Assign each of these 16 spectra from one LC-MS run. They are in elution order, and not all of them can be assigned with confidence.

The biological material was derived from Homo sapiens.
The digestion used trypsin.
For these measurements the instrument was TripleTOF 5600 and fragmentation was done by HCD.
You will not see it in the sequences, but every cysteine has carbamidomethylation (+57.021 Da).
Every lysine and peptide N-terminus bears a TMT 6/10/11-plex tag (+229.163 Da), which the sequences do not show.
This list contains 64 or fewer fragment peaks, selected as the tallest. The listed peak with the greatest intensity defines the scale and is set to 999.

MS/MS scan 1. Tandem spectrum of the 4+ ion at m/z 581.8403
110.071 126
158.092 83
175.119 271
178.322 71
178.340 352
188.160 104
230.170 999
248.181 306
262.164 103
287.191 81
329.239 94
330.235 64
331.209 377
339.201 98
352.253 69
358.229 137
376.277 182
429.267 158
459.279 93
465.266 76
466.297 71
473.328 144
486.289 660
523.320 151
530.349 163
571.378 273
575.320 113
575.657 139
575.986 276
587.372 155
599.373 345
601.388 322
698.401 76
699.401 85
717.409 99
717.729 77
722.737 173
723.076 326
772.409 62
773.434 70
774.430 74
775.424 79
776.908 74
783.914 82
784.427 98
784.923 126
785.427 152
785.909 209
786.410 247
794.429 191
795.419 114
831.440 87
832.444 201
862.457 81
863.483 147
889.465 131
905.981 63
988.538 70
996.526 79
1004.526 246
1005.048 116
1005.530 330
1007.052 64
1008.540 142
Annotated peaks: 230.170 [intact tag], 287.191 [b1], 330.235 [a2], 358.229 [b2], 376.277 [y1], 429.267 [b3], 465.266 [y7²⁺], 473.328 [y2], 486.289 [b4], 530.349 [y3], 571.378 [a5], 575.320 [b14³⁺], 575.657 [b14³⁺ iso1], 575.986 [y13³⁺], 599.373 [b5], 601.388 [y4], 698.401 [b11²⁺], 773.434 [y6], 863.483 [y13²⁺]
ID: GAAGLP[+15.9949]GPKGDRGDAGPK
How sure: more likely than not
Neutral mass: 2323.332 Da

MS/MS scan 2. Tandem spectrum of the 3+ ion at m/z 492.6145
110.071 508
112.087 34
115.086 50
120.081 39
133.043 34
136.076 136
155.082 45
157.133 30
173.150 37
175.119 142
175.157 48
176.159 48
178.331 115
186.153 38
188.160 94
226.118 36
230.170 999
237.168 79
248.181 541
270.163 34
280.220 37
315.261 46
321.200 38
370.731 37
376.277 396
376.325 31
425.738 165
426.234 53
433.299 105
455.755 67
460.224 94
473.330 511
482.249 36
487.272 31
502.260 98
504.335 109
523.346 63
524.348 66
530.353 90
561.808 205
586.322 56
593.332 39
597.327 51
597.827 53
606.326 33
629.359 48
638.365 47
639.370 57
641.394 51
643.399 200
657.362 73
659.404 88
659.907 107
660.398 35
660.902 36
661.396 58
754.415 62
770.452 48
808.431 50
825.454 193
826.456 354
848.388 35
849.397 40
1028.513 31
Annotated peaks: none
ID: unknown
Neutral mass: 1474.822 Da

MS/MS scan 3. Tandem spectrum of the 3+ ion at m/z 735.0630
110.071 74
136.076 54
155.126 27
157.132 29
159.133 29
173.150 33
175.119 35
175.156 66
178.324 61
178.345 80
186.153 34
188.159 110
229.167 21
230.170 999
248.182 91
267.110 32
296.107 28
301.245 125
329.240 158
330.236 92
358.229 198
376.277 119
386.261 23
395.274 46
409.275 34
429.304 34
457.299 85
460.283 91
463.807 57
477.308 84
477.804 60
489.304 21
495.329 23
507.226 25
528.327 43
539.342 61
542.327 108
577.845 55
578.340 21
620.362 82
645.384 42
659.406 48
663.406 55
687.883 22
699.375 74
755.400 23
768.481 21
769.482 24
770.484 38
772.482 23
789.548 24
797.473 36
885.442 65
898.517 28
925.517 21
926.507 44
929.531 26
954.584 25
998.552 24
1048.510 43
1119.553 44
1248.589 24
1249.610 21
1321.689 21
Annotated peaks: 110.071 [imm H], 136.076 [imm Y], 230.170 [intact tag], 301.245 [a1], 329.240 [b1], 376.277 [y1], 409.275 [b3²⁺], 460.283 [b2], 477.804 [b4²⁺], 539.342 [y2], 542.327 [b5²⁺], 577.845 [b6²⁺], 687.883 [b8²⁺], 699.375 [y3], 789.548 [a3], 885.442 [y5], 1048.510 [y6], 1119.553 [y7], 1248.589 [y8]
ID: VMKHEAYGECYK at M+1
How sure: almost certain
Intensity explained: 52%
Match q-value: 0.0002
Protein match: Collagen alpha-2(VI) chain (COL6A2, P12110)
Neutral mass: 2202.167 Da (M+1 peak)
Order taken from the database: none

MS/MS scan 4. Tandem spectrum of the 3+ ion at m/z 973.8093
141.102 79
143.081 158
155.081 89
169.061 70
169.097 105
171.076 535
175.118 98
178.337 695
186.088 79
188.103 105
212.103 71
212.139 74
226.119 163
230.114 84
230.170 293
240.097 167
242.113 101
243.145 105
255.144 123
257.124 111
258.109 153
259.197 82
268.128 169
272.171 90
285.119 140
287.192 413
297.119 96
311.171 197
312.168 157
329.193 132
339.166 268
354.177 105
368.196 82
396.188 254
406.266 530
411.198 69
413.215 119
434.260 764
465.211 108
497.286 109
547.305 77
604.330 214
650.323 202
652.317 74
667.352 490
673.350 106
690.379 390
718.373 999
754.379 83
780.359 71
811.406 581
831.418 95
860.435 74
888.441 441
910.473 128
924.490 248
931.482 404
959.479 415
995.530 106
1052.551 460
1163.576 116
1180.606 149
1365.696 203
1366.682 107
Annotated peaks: 141.102 [int PA-CO], 143.081 [int P[+15.9949]G-CO], 155.081 [int GP], 169.097 [int PA], 171.076 [int P[+15.9949]G], 175.118 [y1], 186.088 [int GQ], 226.119 [int GPA], 230.170 [intact tag], 240.097 [int P[+15.9949]GS-H2O], 242.113 [int P[+15.9949]GA], 255.144 [y2-NH3], 257.124 [int QQ], 258.109 [int P[+15.9949]GS], 259.197 [a1], 268.128 [int P[+15.9949]GP], 272.171 [y2], 285.119 [int P[+15.9949]GN], 287.192 [b1], 312.168 [y3-NH3], 329.193 [y3], 339.166 [int P[+15.9949]GPA], 354.177 [int PAGQ], 396.188 [int P[+15.9949]GPAG], 406.266 [a2], 434.260 [b2], 497.286 [y5], 547.305 [b3], 604.330 [b4], 650.323 [y7-NH3], 667.352 [y7], 690.379 [a5], 718.373 [b5], 754.379 [y8], 811.406 [y9], 831.418 [b6], 888.441 [b7], 924.490 [y10], 931.482 [a8], 959.479 [b8], 995.530 [y11], 1052.551 [y12], 1163.576 [y13-NH3], 1180.606 [y13], 1365.696 [y15]
ID: GFP[+15.9949]GNP[+15.9949]GAP[+15.9949]GSP[+15.9949]GPAGQQGAIGSP[+15.9949]GPAGPR
How sure: more likely than not
Neutral mass: 2918.406 Da

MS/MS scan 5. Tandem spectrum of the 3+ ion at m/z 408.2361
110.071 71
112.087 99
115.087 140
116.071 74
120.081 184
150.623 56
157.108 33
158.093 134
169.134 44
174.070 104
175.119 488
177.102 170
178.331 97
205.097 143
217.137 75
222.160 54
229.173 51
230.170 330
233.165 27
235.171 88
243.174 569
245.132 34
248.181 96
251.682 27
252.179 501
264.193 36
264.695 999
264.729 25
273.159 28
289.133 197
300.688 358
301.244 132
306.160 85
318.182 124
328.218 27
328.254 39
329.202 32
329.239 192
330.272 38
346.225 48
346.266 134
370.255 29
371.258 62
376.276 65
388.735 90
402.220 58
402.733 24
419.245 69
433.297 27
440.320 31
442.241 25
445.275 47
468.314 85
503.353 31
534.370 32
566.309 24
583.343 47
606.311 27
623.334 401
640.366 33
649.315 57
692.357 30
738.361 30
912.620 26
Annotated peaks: 112.087 [imm R-NH3], 120.081 [imm F], 157.108 [y1-H2O], 158.093 [y1-NH3], 175.119 [y1], 177.102 [int GF-CO], 205.097 [int GF], 217.137 [int LM-CO], 230.170 [intact tag], 243.174 [b2²⁺], 245.132 [int LM], 289.133 [y2-NH3], 300.688 [b3²⁺], 301.244 [a1], 306.160 [y2], 318.182 [int GFL], 329.202 [b4²⁺], 329.239 [b1], 402.220 [y3-NH3], 402.733 [b5²⁺], 419.245 [y3], 468.314 [b2-NH3], 566.309 [y4], 583.343 [b3-NH3], 606.311 [y5-NH3], 623.334 [y5], 640.366 [b4-NH3], 738.361 [y6]
ID: VRN[+0.9840]GFLMR
How sure: almost certain
Intensity explained: 55%
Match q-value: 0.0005
Protein match: Collagen alpha-3(VI) chain (COL6A3, P12111)
Neutral mass: 1221.686 Da
Order taken from the database: none

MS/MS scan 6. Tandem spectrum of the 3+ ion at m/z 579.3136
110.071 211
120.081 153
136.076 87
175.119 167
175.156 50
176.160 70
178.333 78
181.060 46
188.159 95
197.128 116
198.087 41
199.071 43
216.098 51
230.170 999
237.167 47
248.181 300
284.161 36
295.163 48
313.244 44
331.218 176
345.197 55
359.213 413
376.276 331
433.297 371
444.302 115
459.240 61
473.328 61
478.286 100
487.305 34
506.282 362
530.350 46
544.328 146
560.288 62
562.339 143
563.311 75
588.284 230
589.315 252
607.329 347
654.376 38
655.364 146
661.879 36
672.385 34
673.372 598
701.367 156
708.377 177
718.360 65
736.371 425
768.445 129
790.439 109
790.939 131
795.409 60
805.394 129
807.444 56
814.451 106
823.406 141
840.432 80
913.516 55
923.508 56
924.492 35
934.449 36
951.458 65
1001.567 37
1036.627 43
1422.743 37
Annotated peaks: 120.081 [imm F], 198.087 [int SQ-H2O], 216.098 [int SQ], 230.170 [intact tag], 331.218 [a1], 359.213 [b1], 376.276 [y1], 433.297 [y2], 478.286 [a2], 506.282 [b2], 544.328 [y3], 589.315 [b3-H2O], 607.329 [b3], 654.376 [y4-H2O], 655.364 [y4-NH3], 672.385 [y4], 708.377 [a4], 718.360 [b4-H2O], 736.371 [b4], 768.445 [y5-NH3], 795.409 [a5], 805.394 [b5-H2O], 823.406 [b5], 951.458 [b6]
ID: EFTESQLQE[-18.0106]GK
How sure: about even
Neutral mass: 1734.919 Da

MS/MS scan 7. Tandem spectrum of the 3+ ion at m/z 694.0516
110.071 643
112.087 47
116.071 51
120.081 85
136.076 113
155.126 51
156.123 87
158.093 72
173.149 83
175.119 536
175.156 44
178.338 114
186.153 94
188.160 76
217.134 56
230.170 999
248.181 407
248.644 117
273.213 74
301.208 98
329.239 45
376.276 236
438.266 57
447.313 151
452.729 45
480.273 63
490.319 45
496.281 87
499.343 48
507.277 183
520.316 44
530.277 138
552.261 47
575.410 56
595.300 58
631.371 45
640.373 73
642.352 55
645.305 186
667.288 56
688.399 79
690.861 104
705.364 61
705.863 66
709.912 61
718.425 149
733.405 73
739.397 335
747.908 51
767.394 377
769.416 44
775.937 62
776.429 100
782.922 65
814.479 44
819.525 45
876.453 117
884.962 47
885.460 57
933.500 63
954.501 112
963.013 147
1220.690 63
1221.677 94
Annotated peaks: 112.087 [imm R-NH3], 158.093 [y1-NH3], 175.119 [y1], 230.170 [intact tag], 273.213 [a1], 301.208 [b1], 530.277 [b3], 645.305 [b4], 690.861 [b8²⁺], 709.912 [y10-NH3²⁺], 718.425 [y10²⁺], 775.937 [y11²⁺], 782.922 [b10²⁺], 814.479 [y7]
ID: ANDDLKENIAIVER and a sodium ion in place of a proton (+21.982 Da), position not fixed by the fragments
How sure: highly likely
Neutral mass: 2079.133 Da

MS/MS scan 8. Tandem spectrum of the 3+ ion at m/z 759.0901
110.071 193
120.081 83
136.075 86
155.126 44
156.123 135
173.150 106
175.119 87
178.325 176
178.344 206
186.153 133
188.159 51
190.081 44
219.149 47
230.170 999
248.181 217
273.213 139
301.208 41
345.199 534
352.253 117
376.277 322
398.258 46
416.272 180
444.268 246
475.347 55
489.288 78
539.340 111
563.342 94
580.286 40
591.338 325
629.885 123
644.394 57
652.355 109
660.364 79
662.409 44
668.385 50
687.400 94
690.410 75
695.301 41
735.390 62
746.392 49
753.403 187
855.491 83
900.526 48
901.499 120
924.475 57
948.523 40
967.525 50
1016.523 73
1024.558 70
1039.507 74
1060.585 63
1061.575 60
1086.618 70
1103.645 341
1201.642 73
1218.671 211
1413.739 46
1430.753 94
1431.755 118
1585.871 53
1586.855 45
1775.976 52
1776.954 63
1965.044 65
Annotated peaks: 120.081 [imm F], 230.170 [intact tag], 345.199 [b1], 376.277 [y1], 416.272 [a2], 444.268 [b2], 475.347 [y2], 563.342 [a3], 591.338 [b3], 629.885 [y6²⁺], 662.409 [a4], 687.400 [y7²⁺], 690.410 [b4], 901.499 [y5], 1585.871 [y9]
ID: DVFVPDDKQEFVK with a sodium ion in place of a proton (+21.982 Da); the site is not settled
How sure: highly likely
Protein match: Myosin-7 (MYH7, P12883)
Neutral mass: 2274.248 Da

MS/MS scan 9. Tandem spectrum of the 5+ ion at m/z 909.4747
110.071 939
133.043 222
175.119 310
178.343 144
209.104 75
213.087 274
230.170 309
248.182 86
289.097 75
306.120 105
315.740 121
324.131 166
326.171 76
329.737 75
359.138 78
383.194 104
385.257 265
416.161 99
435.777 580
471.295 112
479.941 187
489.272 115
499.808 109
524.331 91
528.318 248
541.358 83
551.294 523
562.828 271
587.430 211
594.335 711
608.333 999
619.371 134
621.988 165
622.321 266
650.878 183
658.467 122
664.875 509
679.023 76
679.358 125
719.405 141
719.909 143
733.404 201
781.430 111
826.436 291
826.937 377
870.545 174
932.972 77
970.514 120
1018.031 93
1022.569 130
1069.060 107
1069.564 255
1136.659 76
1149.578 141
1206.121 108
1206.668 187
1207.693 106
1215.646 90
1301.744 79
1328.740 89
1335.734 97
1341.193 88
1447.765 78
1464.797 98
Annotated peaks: 110.071 [imm H], 133.043 [imm C(cam)], 175.119 [y1], 209.104 [int HA], 213.087 [int PD], 230.170 [intact tag], 289.097 [int CQ], 324.131 [int HAD], 326.171 [int PDL], 329.737 [b2²⁺], 359.138 [int CPT], 383.194 [int PDLG], 385.257 [y3], 416.161 [int CPTG], 435.777 [b4²⁺], 471.295 [b5²⁺], 489.272 [b10³⁺], 499.808 [b6²⁺], 524.331 [y4-NH3], 528.318 [b7²⁺], 541.358 [y4], 551.294 [b12³⁺], 587.430 [b1], 608.333 [b8²⁺], 621.988 [b14³⁺], 622.321 [b14³⁺ iso1], 658.467 [b2], 664.875 [b9²⁺], 733.404 [b10²⁺], 781.430 [y6-NH3], 826.436 [b12²⁺], 826.937 [b12²⁺ iso1], 870.545 [b4], 970.514 [y16²⁺], 1022.569 [y8-H2O], 1069.564 [y18²⁺], 1149.578 [y19²⁺], 1206.121 [y20²⁺], 1207.693 [y10-NH3], 1328.740 [b9], 1335.734 [y11-H2O], 1464.797 [y12-NH3]
ID: KAPDAGGCLHADPDLGVLCPTGCQLQEALLQ[+0.9840]QERPIR
How sure: about even
Could also be: KAPDAGGCLHADPDLGVLCPTGCQLQ[+0.9840]EALLQQERPIR, less likely; KAPDAGGCLHADPDLGVLCPTGCQLQEALLQQERPIR at M+1, less likely; KAPDAGGCLHADPDLGVLCPTGCQ[+0.9840]LQEALLQQERPIR, less likely
Protein match: Fibrinogen beta chain (FGB, P02675)
Neutral mass: 4542.337 Da

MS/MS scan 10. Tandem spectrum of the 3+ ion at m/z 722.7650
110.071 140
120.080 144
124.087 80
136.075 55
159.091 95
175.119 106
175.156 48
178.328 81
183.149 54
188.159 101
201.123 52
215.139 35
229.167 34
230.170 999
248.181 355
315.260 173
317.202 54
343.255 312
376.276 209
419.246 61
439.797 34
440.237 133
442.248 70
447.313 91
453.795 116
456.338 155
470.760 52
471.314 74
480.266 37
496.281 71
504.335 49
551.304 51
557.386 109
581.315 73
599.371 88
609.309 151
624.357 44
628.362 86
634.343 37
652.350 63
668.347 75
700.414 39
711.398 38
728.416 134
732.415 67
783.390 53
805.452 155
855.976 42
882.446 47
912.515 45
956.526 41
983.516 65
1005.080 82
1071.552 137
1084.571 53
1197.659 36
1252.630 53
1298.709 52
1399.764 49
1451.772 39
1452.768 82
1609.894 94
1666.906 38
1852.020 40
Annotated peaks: 230.170 [intact tag], 315.260 [a1], 343.255 [b1], 376.276 [y1], 440.237 [y5-NH3²⁺], 456.338 [b2], 504.335 [y2], 557.386 [b3], 805.452 [y12²⁺], 855.976 [y13²⁺], 912.515 [y14²⁺], 1084.571 [y7], 1197.659 [y8], 1298.709 [y9], 1399.764 [y10], 1609.894 [y12]
ID: LLTPITTLTSEQIQK, carrying a sodium ion in place of a proton (+21.982 Da) at an undetermined site
How sure: highly likely
Protein match: Collagen alpha-3(VI) chain (COL6A3, P12111)
Neutral mass: 2165.273 Da

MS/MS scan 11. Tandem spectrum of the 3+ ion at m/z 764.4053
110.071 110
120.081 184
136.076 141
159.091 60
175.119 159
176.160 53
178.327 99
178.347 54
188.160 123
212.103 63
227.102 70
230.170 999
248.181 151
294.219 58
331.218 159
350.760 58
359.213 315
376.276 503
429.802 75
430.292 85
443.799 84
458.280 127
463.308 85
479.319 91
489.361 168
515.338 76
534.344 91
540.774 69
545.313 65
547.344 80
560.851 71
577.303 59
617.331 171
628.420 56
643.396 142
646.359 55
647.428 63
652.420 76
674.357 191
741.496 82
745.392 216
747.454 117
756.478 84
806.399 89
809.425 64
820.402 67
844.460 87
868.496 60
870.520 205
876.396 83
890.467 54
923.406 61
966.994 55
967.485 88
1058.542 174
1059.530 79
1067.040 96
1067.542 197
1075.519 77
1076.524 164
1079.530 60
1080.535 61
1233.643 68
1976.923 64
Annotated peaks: 136.076 [imm Y], 230.170 [intact tag], 331.218 [a1], 359.213 [b1], 376.276 [y1], 430.292 [a2], 458.280 [b2], 489.361 [y2], 545.313 [b3], 617.331 [y8²⁺], 646.359 [a4], 652.420 [y3], 674.357 [b4], 745.392 [b5], 809.425 [y12²⁺], 844.460 [b6], 890.467 [y5], 966.994 [y15²⁺], 1058.542 [b8], 1233.643 [y8]
ID: EVSEAVVDTLESEYLK, carrying a sodium ion in place of a proton (+21.982 Da) at an undetermined site
How sure: highly likely
Protein match: Basement membrane-specific heparan sulfate proteoglycan core protein (HSPG2, P98160)
Neutral mass: 2290.194 Da

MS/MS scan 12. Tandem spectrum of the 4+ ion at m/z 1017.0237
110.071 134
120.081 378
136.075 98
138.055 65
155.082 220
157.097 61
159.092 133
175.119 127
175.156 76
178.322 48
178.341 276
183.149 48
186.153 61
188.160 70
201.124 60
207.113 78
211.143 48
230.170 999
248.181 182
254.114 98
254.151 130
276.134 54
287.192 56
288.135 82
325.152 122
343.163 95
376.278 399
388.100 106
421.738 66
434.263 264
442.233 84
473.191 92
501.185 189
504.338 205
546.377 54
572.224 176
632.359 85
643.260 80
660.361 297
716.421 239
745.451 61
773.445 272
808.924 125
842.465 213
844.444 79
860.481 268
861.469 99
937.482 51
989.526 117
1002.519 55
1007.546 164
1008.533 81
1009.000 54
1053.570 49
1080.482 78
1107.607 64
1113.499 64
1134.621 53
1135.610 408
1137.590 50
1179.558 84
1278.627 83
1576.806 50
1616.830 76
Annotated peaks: 120.081 [imm F], 136.075 [imm Y], 155.082 [int GP], 159.092 [imm W], 201.124 [int IS], 230.170 [intact tag], 276.134 [int FQ], 287.192 [b1], 288.135 [int TW], 343.163 [int PSSA], 376.278 [y1], 434.263 [b2], 442.233 [int PSSAV], 504.338 [y2], 660.361 [b4], 716.421 [y4], 745.451 [a5], 773.445 [b5], 808.924 [y12²⁺], 842.465 [b6-H2O], 844.444 [y13²⁺], 860.481 [b6], 937.482 [y15²⁺], 989.526 [b7-H2O], 1007.546 [b7], 1107.607 [a8], 1135.610 [b8], 1576.806 [b13], 1616.830 [y12]
ID: GFPEISFQPSSAVVVTWESVAPYQGPSRDPDQK at M+1
How sure: highly likely
Intensity explained: 64%
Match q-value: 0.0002
Protein match: Nidogen-1 (NID1, P14543)
Neutral mass: 4064.066 Da (M+1 peak)
Order taken from the database: P3-E4, P9-V13, V14-E18, S19-V20, P22-D29, P30-D31

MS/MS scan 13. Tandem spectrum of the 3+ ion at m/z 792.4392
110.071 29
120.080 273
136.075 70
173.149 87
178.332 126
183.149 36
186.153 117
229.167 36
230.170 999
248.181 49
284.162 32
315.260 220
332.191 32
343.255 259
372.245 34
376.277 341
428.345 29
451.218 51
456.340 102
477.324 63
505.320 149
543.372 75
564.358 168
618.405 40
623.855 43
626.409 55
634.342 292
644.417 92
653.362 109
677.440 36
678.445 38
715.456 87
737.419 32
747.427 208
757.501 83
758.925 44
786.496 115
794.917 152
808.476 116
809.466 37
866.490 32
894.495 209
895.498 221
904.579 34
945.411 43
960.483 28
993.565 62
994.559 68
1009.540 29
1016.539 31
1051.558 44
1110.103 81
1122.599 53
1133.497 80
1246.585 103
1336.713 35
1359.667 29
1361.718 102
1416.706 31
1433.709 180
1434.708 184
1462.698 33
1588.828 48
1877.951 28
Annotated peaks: 230.170 [intact tag], 315.260 [a1], 343.255 [b1], 376.277 [y1], 428.345 [a2], 456.340 [b2], 543.372 [b3], 623.855 [y10²⁺], 1016.539 [y18²⁺]
ID: LLSGEDVGQDEGATRALGK at M+1
How sure: about even
Neutral mass: 2374.296 Da (M+1 peak)

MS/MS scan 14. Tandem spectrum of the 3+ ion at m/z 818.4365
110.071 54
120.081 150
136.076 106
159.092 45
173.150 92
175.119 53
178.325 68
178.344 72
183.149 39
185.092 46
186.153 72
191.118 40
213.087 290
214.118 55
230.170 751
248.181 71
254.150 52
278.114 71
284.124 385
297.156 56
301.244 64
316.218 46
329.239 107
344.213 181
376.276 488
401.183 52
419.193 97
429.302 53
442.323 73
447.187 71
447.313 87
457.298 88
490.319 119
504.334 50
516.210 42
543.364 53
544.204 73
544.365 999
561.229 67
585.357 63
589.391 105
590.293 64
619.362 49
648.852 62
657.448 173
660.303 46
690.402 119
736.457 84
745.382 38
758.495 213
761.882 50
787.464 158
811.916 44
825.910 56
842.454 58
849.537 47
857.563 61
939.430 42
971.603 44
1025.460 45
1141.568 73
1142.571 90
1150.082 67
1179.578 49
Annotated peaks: 230.170 [intact tag], 316.218 [a1], 344.213 [b1], 376.276 [y1], 429.302 [a2], 457.298 [b2], 490.319 [y3], 585.357 [b3], 619.362 [y4], 648.852 [y10²⁺], 690.402 [y5], 842.454 [b5]
ID: NLQQEISDLTEQIAEGGK, carrying a sodium ion in place of a proton (+21.982 Da) at an undetermined site
How sure: highly likely
Neutral mass: 2452.288 Da

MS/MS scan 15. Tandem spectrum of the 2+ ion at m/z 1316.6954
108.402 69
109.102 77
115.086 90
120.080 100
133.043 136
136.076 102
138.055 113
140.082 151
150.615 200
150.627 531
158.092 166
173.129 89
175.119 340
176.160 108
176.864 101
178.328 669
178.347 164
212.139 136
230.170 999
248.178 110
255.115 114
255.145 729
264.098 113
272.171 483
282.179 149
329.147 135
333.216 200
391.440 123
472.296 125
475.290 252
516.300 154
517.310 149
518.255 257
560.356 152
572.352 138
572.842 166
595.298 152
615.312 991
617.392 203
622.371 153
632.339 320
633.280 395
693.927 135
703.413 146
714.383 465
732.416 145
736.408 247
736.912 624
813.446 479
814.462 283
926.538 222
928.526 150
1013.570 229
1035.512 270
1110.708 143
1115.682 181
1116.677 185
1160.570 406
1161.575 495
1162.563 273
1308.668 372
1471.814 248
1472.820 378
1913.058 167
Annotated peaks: 133.043 [imm C(cam)], 158.092 [y1-NH3], 175.119 [y1], 230.170 [intact tag], 255.145 [y2-NH3], 272.171 [y2], 329.147 [int VND], 333.216 [a1], 517.310 [b2], 615.312 [b3-NH3], 632.339 [b3], 633.280 [y5], 714.383 [b4-NH3], 736.408 [b11²⁺], 736.912 [b11²⁺ iso1], 813.446 [b5-NH3], 926.538 [b6-NH3], 1013.570 [b7-NH3], 1160.570 [y10], 1161.575 [y10 iso1], 1471.814 [b11], 1472.820 [b11 iso1]
ID: MRDVVLSIVNDLTIAESNCPR at M+1
How sure: highly likely
Intensity explained: 54%
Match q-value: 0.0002
Protein match: Collagen alpha-3(VI) chain (COL6A3, P12111)
Neutral mass: 2631.376 Da (M+1 peak)
Order taken from the database: M1-R2, V4-D11, L12-E16, S17-C19

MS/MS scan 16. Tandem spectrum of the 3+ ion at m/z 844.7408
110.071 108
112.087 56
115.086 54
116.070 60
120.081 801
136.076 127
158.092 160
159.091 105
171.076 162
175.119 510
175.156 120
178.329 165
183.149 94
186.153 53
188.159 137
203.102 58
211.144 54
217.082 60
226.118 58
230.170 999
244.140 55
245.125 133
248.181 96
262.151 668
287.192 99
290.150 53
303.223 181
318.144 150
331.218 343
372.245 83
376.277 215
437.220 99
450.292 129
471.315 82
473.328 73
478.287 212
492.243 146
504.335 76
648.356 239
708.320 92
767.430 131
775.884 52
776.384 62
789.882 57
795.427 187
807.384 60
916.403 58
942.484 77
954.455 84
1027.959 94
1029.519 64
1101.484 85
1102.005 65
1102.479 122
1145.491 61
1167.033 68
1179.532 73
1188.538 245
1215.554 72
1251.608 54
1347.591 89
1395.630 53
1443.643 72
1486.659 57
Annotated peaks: 112.087 [imm R-NH3], 120.081 [imm F], 158.092 [y1-NH3], 171.076 [int P[+15.9949]G], 175.119 [y1], 217.082 [int SE], 230.170 [intact tag], 244.140 [y2-H2O], 245.125 [y2-NH3], 262.151 [y2], 303.223 [a1], 318.144 [int FP[+15.9949]G], 331.218 [b1], 450.292 [a2], 478.287 [b2], 492.243 [y4], 648.356 [b4], 708.320 [y6], 767.430 [a5], 795.427 [b5], 807.384 [y7], 942.484 [b6], 954.455 [y8], 1027.959 [y18²⁺], 1029.519 [b7], 1101.484 [y19²⁺], 1486.659 [y13-NH3]
ID: TFP[+15.9949]GFFSPMLGEFVSETESR and a sodium ion in place of a proton (+21.982 Da), position not fixed by the fragments
How sure: about even
Neutral mass: 2531.201 Da